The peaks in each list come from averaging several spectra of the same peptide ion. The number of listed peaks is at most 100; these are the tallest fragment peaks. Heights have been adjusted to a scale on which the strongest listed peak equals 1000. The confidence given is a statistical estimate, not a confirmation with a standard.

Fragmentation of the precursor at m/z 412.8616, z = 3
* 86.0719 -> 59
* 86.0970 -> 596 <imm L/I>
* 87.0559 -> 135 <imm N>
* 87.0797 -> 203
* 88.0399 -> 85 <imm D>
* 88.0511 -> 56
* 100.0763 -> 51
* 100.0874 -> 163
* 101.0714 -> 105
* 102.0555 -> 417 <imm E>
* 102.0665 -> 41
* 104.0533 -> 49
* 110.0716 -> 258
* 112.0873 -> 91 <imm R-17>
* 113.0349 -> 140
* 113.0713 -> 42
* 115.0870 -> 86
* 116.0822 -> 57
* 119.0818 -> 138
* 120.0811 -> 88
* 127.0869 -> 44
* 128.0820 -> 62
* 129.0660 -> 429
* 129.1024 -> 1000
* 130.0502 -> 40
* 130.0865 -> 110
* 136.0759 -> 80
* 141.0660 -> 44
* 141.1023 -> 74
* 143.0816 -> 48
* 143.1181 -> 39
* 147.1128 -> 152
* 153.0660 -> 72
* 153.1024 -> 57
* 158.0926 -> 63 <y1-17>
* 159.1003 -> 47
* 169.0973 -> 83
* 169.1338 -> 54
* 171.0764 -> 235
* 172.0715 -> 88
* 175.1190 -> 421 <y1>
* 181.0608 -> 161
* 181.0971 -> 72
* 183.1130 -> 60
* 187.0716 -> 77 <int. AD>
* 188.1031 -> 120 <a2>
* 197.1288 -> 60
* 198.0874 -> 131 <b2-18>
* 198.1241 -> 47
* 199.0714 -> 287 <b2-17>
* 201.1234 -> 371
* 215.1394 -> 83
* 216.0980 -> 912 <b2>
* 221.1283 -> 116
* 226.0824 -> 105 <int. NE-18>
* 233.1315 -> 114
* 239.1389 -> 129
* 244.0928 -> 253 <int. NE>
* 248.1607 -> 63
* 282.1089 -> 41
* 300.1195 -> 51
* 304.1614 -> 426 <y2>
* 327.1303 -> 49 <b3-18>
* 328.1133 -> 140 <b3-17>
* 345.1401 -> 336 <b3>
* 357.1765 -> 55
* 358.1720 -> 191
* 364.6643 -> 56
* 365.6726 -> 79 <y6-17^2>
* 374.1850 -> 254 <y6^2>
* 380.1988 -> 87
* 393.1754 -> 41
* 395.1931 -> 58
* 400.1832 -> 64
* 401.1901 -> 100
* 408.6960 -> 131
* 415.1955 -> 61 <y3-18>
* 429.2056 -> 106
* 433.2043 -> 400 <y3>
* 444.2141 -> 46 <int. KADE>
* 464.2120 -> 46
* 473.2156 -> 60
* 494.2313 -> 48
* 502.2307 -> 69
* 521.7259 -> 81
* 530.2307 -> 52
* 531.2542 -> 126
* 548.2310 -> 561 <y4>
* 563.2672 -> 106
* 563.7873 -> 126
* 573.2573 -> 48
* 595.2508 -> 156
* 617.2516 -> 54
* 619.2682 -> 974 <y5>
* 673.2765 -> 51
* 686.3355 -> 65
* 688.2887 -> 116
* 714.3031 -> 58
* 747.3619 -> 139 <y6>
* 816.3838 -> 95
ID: TNEL(+31.99)KADEER
ID confidence: confident
Also possible: none close
Mods: dioxidation on L4; Share of listed intensity explained: 48%; Bond coverage: 8 of 9; Species: Escherichia coli; Stretches of unproven order: T1-N2

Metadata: Species of origin: Escherichia coli. Fragmented by HCD.